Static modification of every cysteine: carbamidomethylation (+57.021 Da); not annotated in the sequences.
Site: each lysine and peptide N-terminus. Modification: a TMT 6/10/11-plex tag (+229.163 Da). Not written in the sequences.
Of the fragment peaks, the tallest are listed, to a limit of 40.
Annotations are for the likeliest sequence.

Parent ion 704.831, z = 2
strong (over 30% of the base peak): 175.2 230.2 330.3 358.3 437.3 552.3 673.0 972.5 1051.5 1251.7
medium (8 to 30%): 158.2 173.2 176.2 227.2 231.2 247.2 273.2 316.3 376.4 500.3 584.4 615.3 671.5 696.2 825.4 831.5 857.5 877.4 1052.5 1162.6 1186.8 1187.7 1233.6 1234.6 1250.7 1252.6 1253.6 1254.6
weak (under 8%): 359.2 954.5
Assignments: y1-NH3 158.2 | y1 175.2 | y2-NH3 273.2 | a1 330.3 | b1 358.3 | b1 13C 359.2 | y3 437.3 | y4 552.3 | b3 584.4 | b4 671.5 | prec-H2O++ 696.2 | y7 825.4 | b6 857.5 | b7 972.5 | y9 1051.5 | y9 13C 1052.5 | b9 1234.6
Suggested sequence: QPESADDFDR
Confidence in the match: near certain
Modified residues: only the fixed ones; Elemental formula: C56[13C]4H90N15[15N]O23; Monoisotopic mass: 1407.6469 Da; Explained intensity: 57%; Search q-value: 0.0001; Organism: Homo sapiens; Precursor neutral mass: 1407.647 Da

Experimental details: The sample was obtained from Homo sapiens. Proteins were proteolysed with trypsin. Which instrument and fragmentation? Orbitrap Fusion and HCD. Fragment tolerance: 0.5 m/z.